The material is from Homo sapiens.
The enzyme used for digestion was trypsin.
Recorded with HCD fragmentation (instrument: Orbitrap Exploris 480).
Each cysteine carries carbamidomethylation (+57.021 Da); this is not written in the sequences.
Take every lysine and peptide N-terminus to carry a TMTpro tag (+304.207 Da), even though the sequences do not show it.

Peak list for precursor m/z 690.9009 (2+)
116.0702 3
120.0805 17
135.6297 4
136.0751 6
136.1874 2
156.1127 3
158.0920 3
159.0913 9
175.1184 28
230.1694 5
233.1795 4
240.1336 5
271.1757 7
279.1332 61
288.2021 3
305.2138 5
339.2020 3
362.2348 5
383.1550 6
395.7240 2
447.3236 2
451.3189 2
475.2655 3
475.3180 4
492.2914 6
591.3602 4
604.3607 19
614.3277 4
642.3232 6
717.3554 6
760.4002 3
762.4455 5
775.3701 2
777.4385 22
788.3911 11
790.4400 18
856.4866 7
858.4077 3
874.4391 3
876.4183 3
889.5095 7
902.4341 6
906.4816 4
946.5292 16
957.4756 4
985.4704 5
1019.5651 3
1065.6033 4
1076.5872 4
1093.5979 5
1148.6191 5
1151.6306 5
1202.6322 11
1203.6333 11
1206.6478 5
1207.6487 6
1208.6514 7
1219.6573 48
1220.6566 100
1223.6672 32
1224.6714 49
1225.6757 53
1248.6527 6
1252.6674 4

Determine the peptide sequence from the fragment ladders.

A precursor at m/z 690.9009 with charge 2+ means a neutral mass of 1379.787 Da.

y series | from C-terminus | start H2O + H+ (19.018):
y1 175.1184: +156.1006 = R
y2 288.2021: +113.0837 = L/I
y4 492.2914: +204.0893 = possibly F + G (order not shown)
y5 591.3602: +99.0688 = V
y6 777.4385: +186.0783 = W
y7 906.4816: +129.0431 = E
y8 1019.5651: +113.0835 = L/I
The last y ion falls 361.23 short of MH+, which corresponds to G with the terminal +304.21

b-ion ladder, read starting at the N-terminus, from a single proton (1.007):
b1 362.2348: +361.2275 = G with the terminal +304.21
b2 475.3180: +113.0832 = L/I
b3 604.3607: +129.0427 = E
b4 790.4400: +186.0793 = W
b5 889.5095: +99.0695 = V
b6 946.5292: +57.0197 = G
b7 1093.5979: +147.0687 = F
How far from the last b ion to MH+ minus water? 269.19 = possibly L/I + R (order not shown)

Matched to GLEWVGFIR, 1379.789 Da calc. The steps do not tell L from I, so the letters chosen there are not shown by the ladders.

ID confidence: confident, 99%
Annotation:
- imm(F), 120.0805
- y1-NH3, 158.0920
- imm(W), 159.0913
- y1, 175.1184
- y2-NH3, 271.1757
- y2, 288.2021
- intact tag, 305.2138
- b1, 362.2348
- a2, 447.3236
- y4-NH3, 475.2655
- b2, 475.3180
- y4, 492.2914
- y5, 591.3602
- b3, 604.3607
- a4, 762.4455
- y6, 777.4385
- b4, 790.4400
- b5, 889.5095
- y7, 906.4816
- b6, 946.5292
- y8, 1019.5651
- a7, 1065.6033
- b7, 1093.5979